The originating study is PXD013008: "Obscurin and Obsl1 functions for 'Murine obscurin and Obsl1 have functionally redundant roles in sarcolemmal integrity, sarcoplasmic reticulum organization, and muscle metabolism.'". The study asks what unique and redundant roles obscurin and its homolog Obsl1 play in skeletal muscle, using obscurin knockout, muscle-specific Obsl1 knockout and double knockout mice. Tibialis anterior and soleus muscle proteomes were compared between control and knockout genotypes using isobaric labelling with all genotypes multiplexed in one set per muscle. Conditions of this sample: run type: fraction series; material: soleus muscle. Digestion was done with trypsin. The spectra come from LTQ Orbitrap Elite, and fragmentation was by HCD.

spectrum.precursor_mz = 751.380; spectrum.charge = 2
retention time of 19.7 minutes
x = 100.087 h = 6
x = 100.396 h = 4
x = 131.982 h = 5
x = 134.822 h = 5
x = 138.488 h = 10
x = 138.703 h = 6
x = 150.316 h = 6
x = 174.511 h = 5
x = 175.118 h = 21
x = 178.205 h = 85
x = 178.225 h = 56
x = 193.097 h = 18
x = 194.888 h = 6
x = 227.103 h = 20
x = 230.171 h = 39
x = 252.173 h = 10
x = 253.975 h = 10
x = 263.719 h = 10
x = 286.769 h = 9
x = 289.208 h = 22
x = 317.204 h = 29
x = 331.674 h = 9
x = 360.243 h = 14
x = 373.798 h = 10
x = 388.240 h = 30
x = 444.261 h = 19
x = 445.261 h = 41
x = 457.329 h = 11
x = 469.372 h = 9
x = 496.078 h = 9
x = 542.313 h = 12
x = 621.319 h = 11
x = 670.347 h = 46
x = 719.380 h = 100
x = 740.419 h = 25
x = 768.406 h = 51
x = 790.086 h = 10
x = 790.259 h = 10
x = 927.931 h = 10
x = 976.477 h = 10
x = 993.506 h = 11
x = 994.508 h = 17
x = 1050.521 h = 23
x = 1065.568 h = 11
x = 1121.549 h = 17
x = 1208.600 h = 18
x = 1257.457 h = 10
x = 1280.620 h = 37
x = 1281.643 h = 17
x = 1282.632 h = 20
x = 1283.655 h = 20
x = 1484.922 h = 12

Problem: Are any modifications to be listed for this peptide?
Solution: The answer is yes: a TMT 6/10/11-plex tag on the N-terminus and oxidation on M11.

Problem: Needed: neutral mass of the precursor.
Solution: 1500.745 Da, calculated as (m/z − 1.00728) × 2.

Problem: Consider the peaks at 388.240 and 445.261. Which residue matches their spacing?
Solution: Here the gap is 57.021, a match for glycine (G) with its residue mass of 57.021.

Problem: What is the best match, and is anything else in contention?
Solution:
1. [+229.1629]-SAGPPEPEVSM[+15.9949]R 99%

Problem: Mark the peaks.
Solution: {"175.12": "y1+", "317.20": "b1+", "388.24": "b2+", "445.26": "b3+", "542.31": "b4+", "768.41": "b6+", "994.51": "b8+", "993.51": "y9-CH4SO+", "1050.52": "y10-CH4SO+", "289.21": "a1+", "360.24": "a2+", "740.42": "a6+", "719.38": "precursor-CH4SO++", "230.17": "cleaved tag"}

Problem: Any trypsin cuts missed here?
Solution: No.